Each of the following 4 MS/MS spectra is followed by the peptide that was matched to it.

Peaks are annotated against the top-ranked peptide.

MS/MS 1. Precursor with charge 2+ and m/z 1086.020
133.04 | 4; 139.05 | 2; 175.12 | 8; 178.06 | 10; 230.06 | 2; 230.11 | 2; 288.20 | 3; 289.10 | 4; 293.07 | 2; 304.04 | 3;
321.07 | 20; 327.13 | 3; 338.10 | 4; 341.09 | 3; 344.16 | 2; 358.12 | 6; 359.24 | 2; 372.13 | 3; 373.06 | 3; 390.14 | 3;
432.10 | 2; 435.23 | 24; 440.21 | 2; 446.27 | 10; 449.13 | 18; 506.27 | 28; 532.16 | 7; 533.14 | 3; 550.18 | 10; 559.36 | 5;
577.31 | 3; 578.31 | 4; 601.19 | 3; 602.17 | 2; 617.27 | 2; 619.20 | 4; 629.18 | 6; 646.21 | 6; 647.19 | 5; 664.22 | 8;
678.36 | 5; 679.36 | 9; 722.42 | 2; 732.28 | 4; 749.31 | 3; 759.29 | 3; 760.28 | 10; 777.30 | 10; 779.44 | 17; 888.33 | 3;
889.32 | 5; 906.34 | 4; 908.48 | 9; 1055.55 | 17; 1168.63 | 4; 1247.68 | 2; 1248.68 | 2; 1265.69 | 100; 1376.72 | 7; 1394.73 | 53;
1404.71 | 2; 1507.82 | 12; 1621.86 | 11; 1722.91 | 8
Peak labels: 175.12 y1, 288.20 y2, 359.24 y3, 446.27 y4, 559.36 y5, 722.42 y6, 779.44 y7, 908.48 y8, 1055.55 y9, 1168.63 y10, 1265.69 y11, 1394.73 y12, 1507.82 y13, 1621.86 y14, 1722.91 y15, 321.07 b2, 449.13 b3, 550.18 b4, 664.22 b5, 777.30 b6, 906.34 b7, 1247.68 y11-H2O, 1376.72 y12-H2O, 432.10 b3-NH3, 532.16 b4-H2O, 533.14 b4-NH3, 646.21 b5-H2O, 647.19 b5-NH3, 759.29 b6-H2O, 760.28 b6-NH3, 888.33 b7-H2O, 889.32 b7-NH3, 133.04 a1, 293.07 a2, 749.31 a6, 230.11 internal-QT, 289.10 internal-C[Carbamidomethyl]Q, 344.16 internal-QTN, 372.13 internal-C[Carbamidomethyl]QT-H2O, 390.14 internal-C[Carbamidomethyl]QT, 1248.68 y11-H2O isotope
Best hit: C[Carbamidomethyl]C[Carbamidomethyl]QTNIEPIFEGYISALR
Confidence: secure
Modifications: carbamidomethylation on C1 and carbamidomethylation on C2 | Chemical formula: C94H147N25O30S2 | Cleavages seen: 16 of 17 | Protein's organism: Homo sapiens | Neutral mass: 2170.025 Da

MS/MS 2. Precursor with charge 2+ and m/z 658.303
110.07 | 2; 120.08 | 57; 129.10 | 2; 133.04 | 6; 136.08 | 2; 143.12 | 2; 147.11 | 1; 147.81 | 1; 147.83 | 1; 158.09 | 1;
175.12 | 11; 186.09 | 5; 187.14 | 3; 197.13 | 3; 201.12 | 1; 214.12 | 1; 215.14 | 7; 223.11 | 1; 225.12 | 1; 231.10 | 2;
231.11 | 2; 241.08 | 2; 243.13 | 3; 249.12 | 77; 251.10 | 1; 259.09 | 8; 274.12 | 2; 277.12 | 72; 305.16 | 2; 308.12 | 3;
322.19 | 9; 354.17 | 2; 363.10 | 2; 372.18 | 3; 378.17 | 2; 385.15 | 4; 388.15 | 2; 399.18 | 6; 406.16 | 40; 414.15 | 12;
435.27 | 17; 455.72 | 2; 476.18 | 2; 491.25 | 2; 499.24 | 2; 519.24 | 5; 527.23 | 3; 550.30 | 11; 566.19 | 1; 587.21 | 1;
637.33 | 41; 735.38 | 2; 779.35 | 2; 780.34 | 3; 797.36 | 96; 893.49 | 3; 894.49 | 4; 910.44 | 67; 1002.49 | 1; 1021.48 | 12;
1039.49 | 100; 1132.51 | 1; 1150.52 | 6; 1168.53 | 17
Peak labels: 175.12 y1, 322.19 y2, 435.27 y3, 550.30 y4, 637.33 y5, 797.36 y6, 399.18 y6^2, 910.44 y7, 455.72 y7^2, 1039.49 y8, 1168.53 y9, 277.12 b2, 406.16 b3, 519.24 b4, 158.09 y1-NH3, 305.16 y2-NH3, 779.35 y6-H2O, 780.34 y6-NH3, 1021.48 y8-H2O, 1150.52 y9-H2O, 388.15 b3-H2O, 249.12 a2, 378.17 a3, 491.25 a4, 215.14 internal-EL-CO, 225.12 internal-EL-H2O, 231.10 internal-EE-CO, 241.08 internal-EE-H2O, 243.13 internal-EL, 259.09 internal-EE, 274.12 internal-LC[Carbamidomethyl], 354.17 internal-EEL-H2O, 363.10 internal-C[Carbamidomethyl]SD, 372.18 internal-EEL, 476.18 internal-LC[Carbamidomethyl]SD, 120.08 imm(F), 133.04 imm(C(cam))
Best hit: FEELC[Carbamidomethyl]SDLFR
Confidence: secure
Modifications: carbamidomethylation on C5 | Chemical formula: C58H86N14O19S | Cleavages seen: 9 of 9 | Neutral mass: 1314.591 Da

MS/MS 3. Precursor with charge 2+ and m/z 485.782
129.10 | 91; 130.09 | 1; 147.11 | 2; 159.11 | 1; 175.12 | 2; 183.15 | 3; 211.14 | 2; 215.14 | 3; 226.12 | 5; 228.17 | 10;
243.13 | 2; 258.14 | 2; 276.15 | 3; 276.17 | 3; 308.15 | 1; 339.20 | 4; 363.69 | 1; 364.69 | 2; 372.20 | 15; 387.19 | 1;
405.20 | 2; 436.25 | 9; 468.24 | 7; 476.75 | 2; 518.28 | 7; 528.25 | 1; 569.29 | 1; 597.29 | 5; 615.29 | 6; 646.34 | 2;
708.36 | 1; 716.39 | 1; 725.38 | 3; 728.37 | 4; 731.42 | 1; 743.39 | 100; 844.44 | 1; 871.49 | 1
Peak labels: 147.11 y1, 276.15 y2, 405.20 y3, 518.28 y4, 646.34 y5, 743.39 y6, 372.20 y6^2, 871.49 y7, 436.25 y7^2, 228.17 b2, 129.10 y1-H2O, 130.09 y1-NH3, 258.14 y2-H2O, 387.19 y3-H2O, 725.38 y6-H2O, 363.69 y6-NH3^2, 211.14 b2-NH3, 339.20 b6-H2O^2, 215.14 internal-LE-CO, 226.12 internal-PQ, 243.13 internal-LE, 468.24 internal-PQLE, 597.29 internal-PQLEE
Best hit: VKPQLEEK
Confidence: secure
Modifications: none | Chemical formula: C43H75N11O14 | Cleavages seen: 7 of 7 | Protein's organism: Homo sapiens | Neutral mass: 969.549 Da

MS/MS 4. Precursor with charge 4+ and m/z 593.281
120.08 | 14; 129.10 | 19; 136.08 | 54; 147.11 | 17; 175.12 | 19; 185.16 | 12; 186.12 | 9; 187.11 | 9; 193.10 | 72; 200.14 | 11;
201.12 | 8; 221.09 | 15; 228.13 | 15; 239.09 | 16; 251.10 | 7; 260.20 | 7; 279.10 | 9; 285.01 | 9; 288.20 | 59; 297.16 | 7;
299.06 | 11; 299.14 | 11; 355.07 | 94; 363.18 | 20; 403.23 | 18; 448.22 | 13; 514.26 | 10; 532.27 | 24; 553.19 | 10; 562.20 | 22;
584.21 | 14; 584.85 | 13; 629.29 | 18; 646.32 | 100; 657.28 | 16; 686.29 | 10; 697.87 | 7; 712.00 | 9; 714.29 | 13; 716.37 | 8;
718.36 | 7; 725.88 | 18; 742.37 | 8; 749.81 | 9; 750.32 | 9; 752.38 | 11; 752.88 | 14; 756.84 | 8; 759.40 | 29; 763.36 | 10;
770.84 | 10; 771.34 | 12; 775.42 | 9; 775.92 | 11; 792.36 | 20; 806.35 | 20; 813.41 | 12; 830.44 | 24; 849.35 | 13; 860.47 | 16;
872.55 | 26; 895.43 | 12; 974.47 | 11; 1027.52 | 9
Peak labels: 175.12 y1, 288.20 y2, 403.23 y3, 532.27 y4, 646.32 y5, 759.40 y6, 830.44 y7, 221.09 b2, 686.29 b6, 849.35 b7, 714.29 b12^2, 770.84 b13^2, 806.35 b14^2, 514.26 y4-H2O, 629.29 y5-NH3, 742.37 y6-NH3, 813.41 y7-NH3, 752.38 y13-H2O^2, 193.10 a2, 186.12 internal-GK, 200.14 internal-LN-CO, 228.13 internal-LN, 251.10 internal-YD-CO, 279.10 internal-YD, 136.08 imm(Y), 752.88 y13-H2O^2 isotope, 771.34 b13^2 isotope
Best hit: GYEQHAYDGKDYIALNEDLR
Confidence: secure
Modifications: none | Chemical formula: C104H152N28O36 | Cleavages seen: 11 of 19 | Protein's organism: Homo sapiens | Neutral mass: 2369.095 Da

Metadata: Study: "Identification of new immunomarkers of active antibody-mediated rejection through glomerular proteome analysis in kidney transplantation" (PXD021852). Sample species: Homo sapiens. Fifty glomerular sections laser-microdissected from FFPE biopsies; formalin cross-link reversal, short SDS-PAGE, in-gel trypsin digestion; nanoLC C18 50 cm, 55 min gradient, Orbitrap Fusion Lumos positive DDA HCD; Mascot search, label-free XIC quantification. Digestion protease: trypsin. Acquisition instrument: Orbitrap Fusion Lumos.